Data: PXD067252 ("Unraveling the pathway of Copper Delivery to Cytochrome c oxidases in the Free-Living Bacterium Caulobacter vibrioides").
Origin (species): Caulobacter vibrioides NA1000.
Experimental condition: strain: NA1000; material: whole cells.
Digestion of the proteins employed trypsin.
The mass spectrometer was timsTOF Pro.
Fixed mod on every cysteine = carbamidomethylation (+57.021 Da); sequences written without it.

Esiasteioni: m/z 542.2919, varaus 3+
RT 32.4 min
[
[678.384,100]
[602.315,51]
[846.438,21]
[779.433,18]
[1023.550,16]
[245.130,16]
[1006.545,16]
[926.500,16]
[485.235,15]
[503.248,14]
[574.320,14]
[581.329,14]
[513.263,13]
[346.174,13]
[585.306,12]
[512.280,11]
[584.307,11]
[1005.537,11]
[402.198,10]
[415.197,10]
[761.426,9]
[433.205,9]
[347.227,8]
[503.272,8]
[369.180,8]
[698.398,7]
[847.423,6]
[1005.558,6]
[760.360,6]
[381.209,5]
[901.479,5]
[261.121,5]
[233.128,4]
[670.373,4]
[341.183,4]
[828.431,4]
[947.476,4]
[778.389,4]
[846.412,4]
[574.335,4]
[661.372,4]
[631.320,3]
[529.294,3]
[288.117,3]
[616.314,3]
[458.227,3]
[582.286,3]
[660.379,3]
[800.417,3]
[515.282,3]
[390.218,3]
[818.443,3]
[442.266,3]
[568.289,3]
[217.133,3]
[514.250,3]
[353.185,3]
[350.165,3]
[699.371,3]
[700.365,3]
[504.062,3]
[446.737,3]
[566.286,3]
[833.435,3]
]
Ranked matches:
* SKADTVPFTPYATVK (0.99)
Mods: none
Cleavages seen: 8 of 14
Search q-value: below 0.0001
Source protein: Cytochrome b (CCNA_00506, A0A0H3C607)
Location: 230-244
Observed mass: 1623.854 Da
Order not fixed by the main ion series: S1-D4, Y11-A12, T13-K15
Marked peaks:
678.384	y6
602.315	b6
846.438	b8
779.433	y7
1023.550	y9
245.130	PF internal
926.500	y8
485.235	b5-H2O
503.248	b5
574.320	a6
581.329	y5
346.174	PFT internal
512.280	y9++
584.307	b6-H2O
1005.537	y9-H2O
402.198	b4
761.426	y7-H2O
347.227	y3
503.272	y9-H2O++
381.209	y7-H2O++
341.183	b7-H2O++
828.431	b8-H2O
947.476	b9
288.117	ADT internal
660.379	y6-H2O
390.218	y7++
818.443	a8
217.133	PF-CO internal
699.371	b7